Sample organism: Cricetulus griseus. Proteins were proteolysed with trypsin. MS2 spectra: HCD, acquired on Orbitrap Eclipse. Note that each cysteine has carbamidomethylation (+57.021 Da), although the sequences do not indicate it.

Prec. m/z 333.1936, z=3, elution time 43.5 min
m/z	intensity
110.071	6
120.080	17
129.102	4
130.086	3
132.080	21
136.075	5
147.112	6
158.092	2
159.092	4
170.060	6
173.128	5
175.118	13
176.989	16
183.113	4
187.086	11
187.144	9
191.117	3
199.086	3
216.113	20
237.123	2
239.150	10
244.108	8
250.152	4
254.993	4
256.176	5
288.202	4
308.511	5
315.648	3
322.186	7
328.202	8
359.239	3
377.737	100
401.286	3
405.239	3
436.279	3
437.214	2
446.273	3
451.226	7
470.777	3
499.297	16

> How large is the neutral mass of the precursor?
Neutral mass = 3 × (m/z − 1.00728) = 996.559 Da.

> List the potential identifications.
GWVRPGLGR (98%)

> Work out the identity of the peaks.
175.118,y1 +R
499.297,y5
250.152,y5++
328.202,y6++ +R
377.737,y7++ +V
470.777,y8++ +W
244.108,b2 +GW
158.092,y1-NH3
216.113,a2
256.176,internal VR
159.092,W immonium

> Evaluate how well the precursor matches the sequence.
Calculation gives m/z 333.1945, hence an error of -2.8 ppm.

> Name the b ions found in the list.
b2.

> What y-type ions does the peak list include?
y1, y5, y6, y7 and y8.